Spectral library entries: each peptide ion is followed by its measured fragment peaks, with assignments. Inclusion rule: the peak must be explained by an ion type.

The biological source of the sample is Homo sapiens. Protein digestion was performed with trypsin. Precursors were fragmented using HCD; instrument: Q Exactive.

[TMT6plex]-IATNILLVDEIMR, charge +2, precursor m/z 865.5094
* mz=158.093 y=6 label=y1-NH3
* mz=175.119 y=35 label=y1
* mz=230.170 y=100 label=intact tag
* mz=245.077 y=5 label=DE internal
* mz=289.133 y=14 label=y2-NH3
* mz=306.160 y=3 label=y2
* mz=315.260 y=35 label=a1
* mz=343.254 y=43 label=b1
* mz=344.146 y=3 label=VDE internal
* mz=386.297 y=6 label=a2
* mz=400.219 y=7 label=ATNI internal
* mz=414.291 y=23 label=b2
* mz=419.244 y=18 label=y3
* mz=487.343 y=3 label=a3
* mz=515.340 y=15 label=b3
* mz=530.278 y=6 label=y4-H2O
* mz=548.286 y=65 label=y4
* mz=601.387 y=5 label=a4
* mz=629.383 y=33 label=b4
* mz=663.313 y=6 label=y5
* mz=714.471 y=7 label=a5
* mz=742.466 y=42 label=b5
* mz=762.385 y=7 label=y6
* mz=855.551 y=33 label=b6
* mz=857.002 y=7 label=parent-NH3 2+
* mz=875.466 y=11 label=y7
* mz=968.633 y=18 label=b7
* mz=988.551 y=13 label=y8
* mz=1067.706 y=7 label=b8
* mz=1101.632 y=6 label=y9
* mz=1182.730 y=11 label=b9
* mz=1198.652 y=3 label=y10-NH3
* mz=1215.672 y=12 label=y10
* mz=1316.725 y=16 label=y11
* mz=1387.762 y=37 label=y12
P(correct): 0.99